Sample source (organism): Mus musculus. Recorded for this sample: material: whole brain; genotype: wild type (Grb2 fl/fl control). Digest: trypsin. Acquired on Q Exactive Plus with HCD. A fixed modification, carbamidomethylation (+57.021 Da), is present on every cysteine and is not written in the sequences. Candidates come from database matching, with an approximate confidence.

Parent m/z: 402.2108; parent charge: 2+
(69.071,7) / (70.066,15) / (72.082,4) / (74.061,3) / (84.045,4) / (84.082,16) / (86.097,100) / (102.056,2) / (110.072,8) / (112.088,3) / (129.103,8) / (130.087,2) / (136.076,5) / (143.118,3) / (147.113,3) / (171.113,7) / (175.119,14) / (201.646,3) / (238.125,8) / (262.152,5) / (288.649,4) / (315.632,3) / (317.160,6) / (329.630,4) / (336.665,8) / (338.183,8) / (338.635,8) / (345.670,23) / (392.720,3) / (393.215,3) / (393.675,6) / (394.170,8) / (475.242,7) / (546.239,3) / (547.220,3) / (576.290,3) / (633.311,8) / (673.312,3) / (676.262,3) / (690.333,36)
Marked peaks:
74.061	imm. T
86.097	imm. L/I
110.072	imm. H
112.088	imm. R-NH3
136.076	imm. Y
143.118	a2
171.113	b2
175.119	y1
288.649	y4²⁺
317.160	y5²⁺
336.665	y6-H2O²⁺
338.183	y2
345.670	y6²⁺
475.242	y3
576.290	y4
633.311	y5
673.312	y6-NH3
690.333	y6
Putative peptide: IGGTHYR - 99%
Formula: C35H54N12O10
Calculated mass: 802.4086 Da
Explained intensity: 67%
Backbone bonds with an ion: 6 of 6
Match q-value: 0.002
Organism: Mus musculus
Observed mass: 802.407 Da